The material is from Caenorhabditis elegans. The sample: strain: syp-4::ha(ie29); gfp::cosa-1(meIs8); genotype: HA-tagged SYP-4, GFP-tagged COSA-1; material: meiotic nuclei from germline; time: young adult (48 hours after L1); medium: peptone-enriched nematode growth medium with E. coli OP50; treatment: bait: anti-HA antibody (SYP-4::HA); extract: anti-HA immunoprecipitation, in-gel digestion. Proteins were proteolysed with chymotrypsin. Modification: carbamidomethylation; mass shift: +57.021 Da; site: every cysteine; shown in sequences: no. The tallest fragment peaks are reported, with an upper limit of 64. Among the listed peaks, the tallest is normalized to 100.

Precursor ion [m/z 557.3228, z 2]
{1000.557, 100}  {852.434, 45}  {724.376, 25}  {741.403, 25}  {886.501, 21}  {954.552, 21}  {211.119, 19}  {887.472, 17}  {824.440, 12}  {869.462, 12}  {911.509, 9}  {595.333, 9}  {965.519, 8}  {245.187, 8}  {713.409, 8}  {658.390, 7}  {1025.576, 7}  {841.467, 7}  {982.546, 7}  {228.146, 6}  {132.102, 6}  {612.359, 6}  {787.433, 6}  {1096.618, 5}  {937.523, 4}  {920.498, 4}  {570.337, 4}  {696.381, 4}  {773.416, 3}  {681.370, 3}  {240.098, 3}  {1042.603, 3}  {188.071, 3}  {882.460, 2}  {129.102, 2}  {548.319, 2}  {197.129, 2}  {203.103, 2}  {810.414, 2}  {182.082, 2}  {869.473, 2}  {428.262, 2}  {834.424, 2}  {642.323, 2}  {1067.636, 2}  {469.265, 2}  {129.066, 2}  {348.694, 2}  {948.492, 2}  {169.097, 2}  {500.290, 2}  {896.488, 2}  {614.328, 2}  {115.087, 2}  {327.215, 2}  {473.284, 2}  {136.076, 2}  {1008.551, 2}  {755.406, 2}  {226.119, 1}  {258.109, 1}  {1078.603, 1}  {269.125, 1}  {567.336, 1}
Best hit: ARVEREQLL (99%)
Calculated monoisotopic mass: 1112.6302 Da
Precursor mass error: +0.8 ppm
Bonds covered: 8 of 8
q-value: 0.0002
Protein match: ATP synthase F(0) complex subunit B2, mitochondrial (asb-2, Q19126)
Protein's organism: Caenorhabditis elegans
Observed mass: 1112.631 Da
Stretches of unproven order: none
Fragment matches: 132.10: y1, 245.19: y2, 658.39: y5, 787.43: y6, 886.50: y7, 1042.60: y8, 228.15: b2, 327.22: b3, 612.36: b5, 741.40: b6, 869.46: b7, 982.55: b8, 869.47: y7-NH3, 1025.58: y8-NH3, 211.12: b2-NH3, 595.33: b5-NH3, 724.38: b6-NH3, 852.43: b7-NH3, 965.52: b8-NH3, 713.41: a6, 841.47: a7, 954.55: a8, 548.32: parent-H2O^2, 240.10: int. EQ-H2O, 258.11: int. EQ